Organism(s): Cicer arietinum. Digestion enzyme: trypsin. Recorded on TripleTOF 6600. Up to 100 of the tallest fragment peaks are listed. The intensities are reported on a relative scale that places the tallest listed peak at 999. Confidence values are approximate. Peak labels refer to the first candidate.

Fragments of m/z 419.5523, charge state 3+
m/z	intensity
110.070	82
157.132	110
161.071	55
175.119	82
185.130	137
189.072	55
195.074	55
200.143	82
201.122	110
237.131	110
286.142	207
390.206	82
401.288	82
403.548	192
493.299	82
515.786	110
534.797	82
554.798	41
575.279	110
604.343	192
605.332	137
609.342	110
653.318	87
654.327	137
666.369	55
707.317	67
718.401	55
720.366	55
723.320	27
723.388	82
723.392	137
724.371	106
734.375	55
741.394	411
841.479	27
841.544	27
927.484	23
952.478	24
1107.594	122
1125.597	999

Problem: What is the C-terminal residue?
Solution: R, that is, arginine.

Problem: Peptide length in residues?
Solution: A total of 11 residues.

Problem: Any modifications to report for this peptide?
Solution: None.

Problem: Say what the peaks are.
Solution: y1 +R (175.119) | y3 +TN (390.206) | y5 +TL (604.343) | y6 +H (741.394) | y9^2 +DIV (534.797) | y10 +G (1125.597) | b2 +MG (189.072) | b6 (653.318) | y6-H2O (723.388) | y6-NH3 (724.371) | y10-H2O (1107.594) | y10-NH3^2 (554.798) | internal-GDI (286.142) | immonium H (110.070)

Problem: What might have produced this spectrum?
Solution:
- MGDIVHTLTNR	99%

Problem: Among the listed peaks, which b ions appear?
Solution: b2 and b6.

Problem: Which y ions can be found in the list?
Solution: y1, y3, y5, y6, y9 and y10.

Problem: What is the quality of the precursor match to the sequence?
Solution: The m/z should be 419.5520 in theory, so the error is +0.6 ppm.